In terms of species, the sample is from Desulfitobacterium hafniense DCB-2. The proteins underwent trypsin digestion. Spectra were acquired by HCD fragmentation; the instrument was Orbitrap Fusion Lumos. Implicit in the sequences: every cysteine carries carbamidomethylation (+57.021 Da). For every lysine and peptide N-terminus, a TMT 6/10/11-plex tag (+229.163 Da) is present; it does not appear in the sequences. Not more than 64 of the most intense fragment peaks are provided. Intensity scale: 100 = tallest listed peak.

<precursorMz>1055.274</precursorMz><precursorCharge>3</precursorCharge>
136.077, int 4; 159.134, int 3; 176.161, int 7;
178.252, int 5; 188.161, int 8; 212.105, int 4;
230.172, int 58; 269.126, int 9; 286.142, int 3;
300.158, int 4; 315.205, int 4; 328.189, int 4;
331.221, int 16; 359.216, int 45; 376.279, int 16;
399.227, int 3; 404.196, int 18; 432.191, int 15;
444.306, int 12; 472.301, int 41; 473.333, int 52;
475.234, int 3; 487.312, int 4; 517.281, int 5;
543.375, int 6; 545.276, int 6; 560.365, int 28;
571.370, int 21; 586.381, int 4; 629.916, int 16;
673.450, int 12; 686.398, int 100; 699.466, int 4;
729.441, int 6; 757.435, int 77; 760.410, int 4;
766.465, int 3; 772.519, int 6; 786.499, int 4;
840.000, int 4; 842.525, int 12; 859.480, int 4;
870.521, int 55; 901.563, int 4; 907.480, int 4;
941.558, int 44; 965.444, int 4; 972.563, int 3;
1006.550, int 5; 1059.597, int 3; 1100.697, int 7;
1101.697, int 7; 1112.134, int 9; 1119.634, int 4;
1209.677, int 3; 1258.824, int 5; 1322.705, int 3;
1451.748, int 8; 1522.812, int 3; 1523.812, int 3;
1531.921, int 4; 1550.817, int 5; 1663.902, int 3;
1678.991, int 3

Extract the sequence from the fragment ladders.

For the precursor at m/z 1055.274 in charge state 3+, the neutral mass is 3162.800 Da.

y ions in order from the C-terminus, measured from water plus a proton (19.018):
y1 376.279: +357.261 = K(+229.16)
y2 473.333: +97.054 = P
y3 560.365: +87.032 = S
y4 673.450: +113.085 = L/I
y5 772.519: +99.069 = V
y6 901.563: +129.044 = E
y7 1258.824: +357.261 = K(+229.16)
y ion 1531.921: +273.097 = possibly C(+57.02) + L/I, or S + W
y ion 1678.991: +147.070 = F
From the end of the y ladder to the whole peptide (MH+): 1484.82 = an unassigned stretch

Reading from the N-terminal end, the b series starts at a proton (1.007):
b1 359.216: +358.209 = E with the terminal +229.16
b2 472.301: +113.085 = L/I
b3 571.370: +99.069 = V
b4 686.398: +115.028 = D
b5 757.435: +71.037 = A
b6 870.521: +113.086 = L/I
b7 941.558: +71.037 = A
b ion 1209.677: +268.119 = possibly H + M

b 1209.677 plus y 1678.991 differs from the neutral mass plus two protons by 276.15 = possibly L/I + Y

Result: ELVDALA<gap 268.119><gap 276.15>F<gap 273.097>KEVLSPK, incomplete where a mass is shown. L = Leu or Ile.

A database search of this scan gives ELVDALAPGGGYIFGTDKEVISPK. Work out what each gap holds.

Gap 268.119 -> PGGG (268.117)
Gap 276.15 -> YI (276.147)
Gap 273.097 -> GTD (273.096)
Its calculated mass is 3162.779 Da, and the precursor gives 3162.800.

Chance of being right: 0.99
Fragment annotation:
- 136.08: imm Y
- 212.11: int(PGG)
- 230.17: tag ion
- 269.13: int(PGGG)
- 286.14: int(VDA)
- 300.16: int(DAL)
- 328.19: int(LVD)
- 331.22: a1
- 359.22: b1
- 376.28: y1
- 399.23: int(LVDA)
- 432.19: int(PGGGY)
- 444.31: a2
- 472.30: b2
- 473.33: y2
- 487.31: int(KE)
- 543.38: a3
- 545.28: int(PGGGYI)
- 560.37: y3
- 571.37: b3
- 586.38: int(KEV)
- 629.92: y7²⁺
- 673.45: y4
- 686.40: b4
- 699.47: int(KEVI)
- 729.44: y9-NH3²⁺
- 757.44: b5
- 766.47: y10²⁺
- 772.52: y5
- 840.00: y11²⁺
- 842.53: a6
- 870.52: b6
- 901.56: y6
- 941.56: b7
- 1112.13: y17²⁺
- 1209.68: b11
- 1258.82: y7
- 1531.92: y10
- 1678.99: y11